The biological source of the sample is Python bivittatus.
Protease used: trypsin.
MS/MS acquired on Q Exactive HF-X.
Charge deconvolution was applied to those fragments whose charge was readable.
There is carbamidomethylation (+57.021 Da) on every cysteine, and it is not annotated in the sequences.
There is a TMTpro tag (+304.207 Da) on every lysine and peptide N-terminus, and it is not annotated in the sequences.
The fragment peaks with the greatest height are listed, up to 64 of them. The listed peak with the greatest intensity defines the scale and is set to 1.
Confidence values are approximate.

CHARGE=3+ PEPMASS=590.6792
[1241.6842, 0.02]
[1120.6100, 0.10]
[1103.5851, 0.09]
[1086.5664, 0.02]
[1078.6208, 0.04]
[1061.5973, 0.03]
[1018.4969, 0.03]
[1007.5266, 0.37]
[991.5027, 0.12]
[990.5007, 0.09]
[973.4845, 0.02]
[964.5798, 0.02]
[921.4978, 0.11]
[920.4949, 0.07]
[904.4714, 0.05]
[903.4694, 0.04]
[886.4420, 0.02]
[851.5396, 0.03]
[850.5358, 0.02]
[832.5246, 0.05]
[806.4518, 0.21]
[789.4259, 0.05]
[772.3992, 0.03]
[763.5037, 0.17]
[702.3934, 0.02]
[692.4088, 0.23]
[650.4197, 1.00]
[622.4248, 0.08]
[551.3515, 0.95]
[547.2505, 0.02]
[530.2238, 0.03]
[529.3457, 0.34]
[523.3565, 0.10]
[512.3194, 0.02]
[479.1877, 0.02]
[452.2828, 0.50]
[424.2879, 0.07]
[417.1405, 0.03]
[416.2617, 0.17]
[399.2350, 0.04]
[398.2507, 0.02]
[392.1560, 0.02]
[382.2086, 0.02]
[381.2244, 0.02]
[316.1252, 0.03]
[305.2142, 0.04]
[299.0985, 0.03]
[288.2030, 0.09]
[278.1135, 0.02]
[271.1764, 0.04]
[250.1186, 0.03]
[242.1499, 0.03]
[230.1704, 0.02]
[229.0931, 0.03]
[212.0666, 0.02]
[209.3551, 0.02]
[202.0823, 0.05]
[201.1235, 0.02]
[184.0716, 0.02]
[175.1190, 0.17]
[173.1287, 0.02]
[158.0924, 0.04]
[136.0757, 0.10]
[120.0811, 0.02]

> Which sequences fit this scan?
1) FVVLSNNYLQIR	confident

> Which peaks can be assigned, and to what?
Imm-F: 120.0811
Imm-Y: 136.0757
y(1)-NH3: 158.0924
internal LS-CO: 173.1287
y(1): 175.1190
internal SN-H2O: 184.0716
internal LS: 201.1235
internal SN: 202.0823
internal NN: 229.0931
internal LQ: 242.1499
internal NY-CO: 250.1186
y(2)-NH3: 271.1764
internal NY: 278.1135
y(2): 288.2030
whole tag: 305.2142
internal SNN: 316.1252
internal NNY: 392.1560
y(3)-H2O: 398.2507
y(3)-NH3: 399.2350
y(3): 416.2617
a(1): 424.2879
b(1): 452.2828
internal SNNY: 479.1877
y(4)-NH3: 512.3194
a(2): 523.3565
y(4): 529.3457
b(2): 551.3515
a(3): 622.4248
b(3): 650.4197
y(5): 692.4088
b(4): 763.5037
y(6)-NH3: 789.4259
y(6): 806.4518
b(5)-H2O: 832.5246
b(5): 850.5358
y(7)-NH3: 903.4694
y(7): 920.4949
b(6): 964.5798
y(8)-NH3: 990.5007
y(8): 1007.5266
b(7)-NH3: 1061.5973
b(7): 1078.6208
y(9)-NH3: 1103.5851
y(9): 1120.6100
b(8): 1241.6842

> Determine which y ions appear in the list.
y1, y2, y3, y4, y5, y6, y7, y8 and y9.

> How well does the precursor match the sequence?
theoretical_mz=590.6793; error=-0.2 ppm.

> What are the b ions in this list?
b1, b2, b3, b4, b5, b6, b7 and b8.

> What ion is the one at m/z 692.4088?
The peak at m/z 692.4088 belongs to y(5), i.e. the last 5 residues (YLQIR), charge 1+.